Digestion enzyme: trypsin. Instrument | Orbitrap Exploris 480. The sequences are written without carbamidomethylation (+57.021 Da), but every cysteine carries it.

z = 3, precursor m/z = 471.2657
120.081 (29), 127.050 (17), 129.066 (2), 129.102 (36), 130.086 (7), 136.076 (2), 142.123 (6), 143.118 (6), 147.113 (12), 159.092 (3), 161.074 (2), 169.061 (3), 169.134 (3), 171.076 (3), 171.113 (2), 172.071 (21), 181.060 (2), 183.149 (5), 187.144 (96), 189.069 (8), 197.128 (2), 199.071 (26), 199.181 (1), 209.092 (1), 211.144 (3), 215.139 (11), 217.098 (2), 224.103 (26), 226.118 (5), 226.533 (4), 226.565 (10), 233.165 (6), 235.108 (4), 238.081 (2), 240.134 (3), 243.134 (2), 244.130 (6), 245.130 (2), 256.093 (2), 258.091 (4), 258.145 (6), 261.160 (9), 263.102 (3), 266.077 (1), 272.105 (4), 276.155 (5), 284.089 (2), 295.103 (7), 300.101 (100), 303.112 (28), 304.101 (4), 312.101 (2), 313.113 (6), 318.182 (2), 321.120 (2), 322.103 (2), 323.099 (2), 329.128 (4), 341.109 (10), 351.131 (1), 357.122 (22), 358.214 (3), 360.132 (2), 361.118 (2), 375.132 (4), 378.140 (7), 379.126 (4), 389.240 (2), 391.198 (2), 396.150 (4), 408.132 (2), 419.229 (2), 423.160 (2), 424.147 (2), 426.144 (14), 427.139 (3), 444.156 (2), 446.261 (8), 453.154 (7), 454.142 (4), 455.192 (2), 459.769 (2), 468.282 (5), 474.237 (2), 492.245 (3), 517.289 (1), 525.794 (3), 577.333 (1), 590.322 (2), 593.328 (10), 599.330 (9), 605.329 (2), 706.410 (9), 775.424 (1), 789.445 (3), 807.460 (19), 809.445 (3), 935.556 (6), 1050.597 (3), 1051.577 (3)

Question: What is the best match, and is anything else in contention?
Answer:
1) TIFDKTLFGLEK - secure

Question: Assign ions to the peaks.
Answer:
147.113	y1
276.155	y2
389.240	y3
446.261	y4
593.328	y5
706.410	y6
807.460	y7
935.556	y8
468.282	y8++
525.794	y9++
599.330	y10++
215.139	b2
605.329	b5
129.102	y1-H2O
130.086	y1-NH3
258.145	y2-H2O
789.445	y7-H2O
459.769	y8-NH3++
590.322	y10-H2O++
197.128	b2-H2O
187.144	a2
577.333	a5
318.182	LFG internal
391.198	FDK internal
419.229	TLFG internal
492.245	FDKT internal
120.081	imm(F)